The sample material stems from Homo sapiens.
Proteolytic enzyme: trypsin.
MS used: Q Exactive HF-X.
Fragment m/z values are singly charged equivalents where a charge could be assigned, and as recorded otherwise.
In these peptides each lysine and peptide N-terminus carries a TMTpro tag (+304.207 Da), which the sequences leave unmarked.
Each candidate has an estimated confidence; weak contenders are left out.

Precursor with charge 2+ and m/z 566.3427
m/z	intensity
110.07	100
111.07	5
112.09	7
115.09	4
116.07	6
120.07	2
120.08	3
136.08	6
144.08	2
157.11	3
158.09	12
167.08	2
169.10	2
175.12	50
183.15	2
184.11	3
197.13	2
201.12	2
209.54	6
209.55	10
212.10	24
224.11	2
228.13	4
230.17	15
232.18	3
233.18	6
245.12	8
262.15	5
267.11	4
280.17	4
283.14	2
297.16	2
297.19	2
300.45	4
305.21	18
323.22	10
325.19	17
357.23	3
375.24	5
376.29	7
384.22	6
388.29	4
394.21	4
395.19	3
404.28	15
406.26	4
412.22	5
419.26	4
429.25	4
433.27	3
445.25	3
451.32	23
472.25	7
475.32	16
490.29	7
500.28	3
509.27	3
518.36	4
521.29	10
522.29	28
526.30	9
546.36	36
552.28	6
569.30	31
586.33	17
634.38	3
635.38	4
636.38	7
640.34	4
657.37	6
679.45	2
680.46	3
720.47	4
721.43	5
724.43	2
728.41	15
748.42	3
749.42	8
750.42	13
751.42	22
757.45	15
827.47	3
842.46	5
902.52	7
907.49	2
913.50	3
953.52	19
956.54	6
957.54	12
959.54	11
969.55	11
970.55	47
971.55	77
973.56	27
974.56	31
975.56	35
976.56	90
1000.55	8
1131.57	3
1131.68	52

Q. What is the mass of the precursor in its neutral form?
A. Neutral mass: 1130.671 Da; formula: (m/z − 1.00728) × 2.

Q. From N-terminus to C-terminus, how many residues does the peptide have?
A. Length: 8 residues.

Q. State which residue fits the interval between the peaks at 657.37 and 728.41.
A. With a residue mass of 71.04, alanine (A) matches the gap of 71.04.

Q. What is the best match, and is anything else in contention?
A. VAAPNLSR (firm, 99%)

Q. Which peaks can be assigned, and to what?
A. 112.09 -> immonium R-NH3, 157.11 -> y1-H2O, 158.09 -> y1-NH3, 175.12 -> y1, 245.12 -> y2-NH3, 262.15 -> y2, 283.14 -> int. APN, 305.21 -> whole tag, 325.19 -> int. PNL, 357.23 -> y3-H2O, 375.24 -> y3, 376.29 -> a1, 404.28 -> b1, 412.22 -> int. PNLS, 472.25 -> y4-NH3, 475.32 -> b2, 518.36 -> a3, 546.36 -> b3, 569.30 -> y5-NH3, 586.33 -> y5, 640.34 -> y6-NH3, 657.37 -> y6, 728.41 -> y7, 757.45 -> b5, 1131.68 -> p

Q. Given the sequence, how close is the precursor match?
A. Calculation gives m/z 566.3439, hence an error of -2.1 ppm.

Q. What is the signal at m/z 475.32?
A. m/z 475.32 = b2; the first 2 residues (VA), charge 1+.